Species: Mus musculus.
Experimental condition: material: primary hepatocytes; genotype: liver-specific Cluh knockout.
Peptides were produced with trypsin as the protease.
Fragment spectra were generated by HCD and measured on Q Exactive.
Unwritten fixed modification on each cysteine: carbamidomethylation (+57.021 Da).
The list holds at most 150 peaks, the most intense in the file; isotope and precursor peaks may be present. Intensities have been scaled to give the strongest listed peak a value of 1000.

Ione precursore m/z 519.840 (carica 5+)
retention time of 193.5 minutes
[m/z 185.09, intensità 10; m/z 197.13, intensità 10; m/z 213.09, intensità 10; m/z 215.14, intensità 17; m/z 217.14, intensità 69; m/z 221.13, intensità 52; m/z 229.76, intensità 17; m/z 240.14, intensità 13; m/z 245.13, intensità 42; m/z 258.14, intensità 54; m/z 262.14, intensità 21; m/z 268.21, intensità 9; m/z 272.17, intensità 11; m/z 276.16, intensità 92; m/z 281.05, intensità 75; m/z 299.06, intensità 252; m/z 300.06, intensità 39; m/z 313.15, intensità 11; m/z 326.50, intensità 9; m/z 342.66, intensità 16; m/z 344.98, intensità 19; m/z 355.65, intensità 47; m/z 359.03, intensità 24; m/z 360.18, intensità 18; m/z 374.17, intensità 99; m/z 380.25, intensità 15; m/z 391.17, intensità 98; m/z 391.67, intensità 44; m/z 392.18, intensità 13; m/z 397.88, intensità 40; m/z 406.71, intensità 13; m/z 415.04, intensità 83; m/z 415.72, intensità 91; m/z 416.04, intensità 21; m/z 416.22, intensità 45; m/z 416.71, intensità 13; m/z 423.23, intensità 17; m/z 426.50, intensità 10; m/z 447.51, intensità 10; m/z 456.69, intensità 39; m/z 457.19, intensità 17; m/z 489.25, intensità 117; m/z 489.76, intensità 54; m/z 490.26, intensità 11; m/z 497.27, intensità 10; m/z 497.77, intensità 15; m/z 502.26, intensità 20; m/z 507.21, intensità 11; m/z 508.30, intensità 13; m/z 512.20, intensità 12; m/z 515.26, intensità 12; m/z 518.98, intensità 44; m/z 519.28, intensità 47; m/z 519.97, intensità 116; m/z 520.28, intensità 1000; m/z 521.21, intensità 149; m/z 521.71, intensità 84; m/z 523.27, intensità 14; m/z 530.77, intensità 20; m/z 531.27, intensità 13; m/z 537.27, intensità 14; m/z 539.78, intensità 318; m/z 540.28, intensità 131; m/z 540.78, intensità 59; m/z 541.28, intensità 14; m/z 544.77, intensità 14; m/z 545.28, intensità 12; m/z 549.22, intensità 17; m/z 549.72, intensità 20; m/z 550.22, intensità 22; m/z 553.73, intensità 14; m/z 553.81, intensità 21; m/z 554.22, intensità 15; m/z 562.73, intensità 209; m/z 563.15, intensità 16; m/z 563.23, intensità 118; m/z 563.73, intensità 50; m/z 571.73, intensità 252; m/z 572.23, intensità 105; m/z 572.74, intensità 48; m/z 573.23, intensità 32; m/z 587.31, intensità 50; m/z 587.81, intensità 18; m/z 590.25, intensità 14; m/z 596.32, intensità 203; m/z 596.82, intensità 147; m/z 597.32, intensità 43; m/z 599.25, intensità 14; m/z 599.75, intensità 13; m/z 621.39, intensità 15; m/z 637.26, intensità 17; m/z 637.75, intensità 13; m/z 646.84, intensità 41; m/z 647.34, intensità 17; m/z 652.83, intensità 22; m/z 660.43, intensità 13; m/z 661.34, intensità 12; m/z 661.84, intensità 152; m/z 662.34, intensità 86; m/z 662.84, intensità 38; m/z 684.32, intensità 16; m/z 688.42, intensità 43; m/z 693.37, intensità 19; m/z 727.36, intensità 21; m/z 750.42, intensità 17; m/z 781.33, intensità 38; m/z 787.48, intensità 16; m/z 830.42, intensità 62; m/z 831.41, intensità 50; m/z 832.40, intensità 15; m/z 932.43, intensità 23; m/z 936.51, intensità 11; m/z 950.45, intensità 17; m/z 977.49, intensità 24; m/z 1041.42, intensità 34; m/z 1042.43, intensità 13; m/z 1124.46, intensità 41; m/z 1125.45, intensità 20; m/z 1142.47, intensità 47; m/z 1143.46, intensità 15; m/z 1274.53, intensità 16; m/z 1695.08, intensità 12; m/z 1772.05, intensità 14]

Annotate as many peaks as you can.
262.14: y2, 537.27: y5, 693.37: y6, 830.42: y7, 415.72: y7(2+), 977.49: y8, 489.25: y8(2+), 326.50: y8(3+), 539.78: y9(2+), 360.18: y9(3+), 596.32: y10(2+), 397.88: y10(3+), 661.84: y11(2+), 727.36: y12(2+), 185.09: b2, 313.15: b3, 573.23: b5, 355.65: b6(2+), 781.33: b7, 391.17: b7(2+), 456.69: b8(2+), 1041.42: b9, 1142.47: b10, 571.73: b10(2+), 637.26: b11(2+), 406.71: y7-H2O(2+), 530.77: y9-H2O(2+), 587.31: y10-H2O(2+), 652.83: y11-H2O(2+), 512.20: b9-H2O(2+), 1124.46: b10-H2O, 1125.45: b10-NH3, 562.73: b10-H2O(2+), 197.13: int(LT-H2O), 215.14: int(LT), 217.14: int(ML-CO), 245.13: int(ML), 391.67: b7(2+) iso1, 416.22: y7(2+) iso1, 457.19: b8(2+) iso1, 489.76: y8(2+) iso1, 490.26: y8(2+) iso2, 540.28: y9(2+) iso1, 540.78: y9(2+) iso2, 541.28: y9(2+) iso3, 563.23: b10-H2O(2+) iso1, 563.73: b10-H2O(2+) iso2, 572.23: b10(2+) iso1, 572.74: b10(2+) iso2, 587.81: y10-H2O(2+) iso1, 596.82: y10(2+) iso1, 597.32: y10(2+) iso2, 662.34: y11(2+) iso1, 662.84: y11(2+) iso2, 1143.46: b10 iso1

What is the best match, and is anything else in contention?
PSQMEHAMETMMLTFHRFAGDK (high)
Likely interfering peptide: AIRLSFVGELGWELHVPR (4+), giving 272.17: y2, 508.30: y4, 688.42: b6, 787.48: b7, 936.51: y7